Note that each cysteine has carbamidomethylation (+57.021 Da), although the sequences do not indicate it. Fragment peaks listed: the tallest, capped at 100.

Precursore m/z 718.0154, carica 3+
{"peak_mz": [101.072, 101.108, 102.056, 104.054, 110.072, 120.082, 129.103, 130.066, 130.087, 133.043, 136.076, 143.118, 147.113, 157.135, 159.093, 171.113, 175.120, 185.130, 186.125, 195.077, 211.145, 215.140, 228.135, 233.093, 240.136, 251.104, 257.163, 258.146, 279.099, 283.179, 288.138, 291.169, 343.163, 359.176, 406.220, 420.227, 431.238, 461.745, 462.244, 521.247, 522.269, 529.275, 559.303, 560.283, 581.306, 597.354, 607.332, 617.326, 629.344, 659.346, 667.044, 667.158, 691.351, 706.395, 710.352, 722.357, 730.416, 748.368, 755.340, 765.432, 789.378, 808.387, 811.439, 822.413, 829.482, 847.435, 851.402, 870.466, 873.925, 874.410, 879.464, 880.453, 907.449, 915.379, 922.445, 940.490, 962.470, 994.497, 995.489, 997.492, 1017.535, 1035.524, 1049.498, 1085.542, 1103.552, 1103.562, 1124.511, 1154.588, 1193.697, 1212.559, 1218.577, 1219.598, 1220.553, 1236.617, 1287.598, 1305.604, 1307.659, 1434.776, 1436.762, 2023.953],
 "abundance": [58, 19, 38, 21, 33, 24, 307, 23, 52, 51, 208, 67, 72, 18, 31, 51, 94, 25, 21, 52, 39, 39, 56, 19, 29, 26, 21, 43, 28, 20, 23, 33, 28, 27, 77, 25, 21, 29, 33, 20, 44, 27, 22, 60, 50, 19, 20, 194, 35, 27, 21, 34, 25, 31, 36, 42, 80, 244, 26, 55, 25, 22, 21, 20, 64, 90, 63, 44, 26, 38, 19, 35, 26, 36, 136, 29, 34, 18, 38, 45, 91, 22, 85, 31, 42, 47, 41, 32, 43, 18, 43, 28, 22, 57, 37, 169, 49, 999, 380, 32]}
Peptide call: KEDRPNVTYSDVGGLDMQK
Confidence: 99%
Modified residues: none | Elemental formula: C90H146N26O33S | Theoretical neutral mass: 2151.0266 Da | Matched intensity: 35% | Backbone bonds with an ion: 13 of 18 | Source protein: Proteasome regulatory ATPase subunit 3 (Tb06.3A7.520, D6XHJ3) | Species: Trypanosoma brucei | Order not shown by the fragments: D3-R4, P5-V7, G14-L15, M17-Q18
Matched peaks:
- y1, 147.113
- y3, 406.220
- y4, 521.247
- y6, 691.351
- y7, 748.368
- y8, 847.435
- y9, 962.470
- y10, 1049.498
- y11, 1212.559
- y18, 2023.953
- b2, 258.146
- b4, 529.275
- b7++, 420.227
- b8, 940.490
- b9, 1103.552
- b11, 1305.604
- b16++, 873.925
- y1-H2O, 129.103
- y1-NH3, 130.087
- y2-H2O, 257.163
- y14-NH3++, 755.340
- b2-H2O, 240.136
- b6-H2O, 722.357
- b7-NH3, 822.413
- b8-H2O++, 461.745
- b9-H2O, 1085.542
- b11-H2O, 1287.598
- a1, 101.108
- GGL internal, 228.135
- GGLD internal, 343.163
- Imm-Q, 101.072
- Imm-E, 102.056
- Imm-M, 104.054
- Imm-Y, 136.076
- b8-H2O++ 13C, 462.244

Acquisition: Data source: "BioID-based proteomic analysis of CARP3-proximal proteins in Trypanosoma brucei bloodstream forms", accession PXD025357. The biological material was derived from Trypanosoma brucei. Protease used: trypsin. Acquired on Q Exactive. These are deconvoluted peaks, so an ion of higher charge, the precursor included, can appear at its 1+ m/z.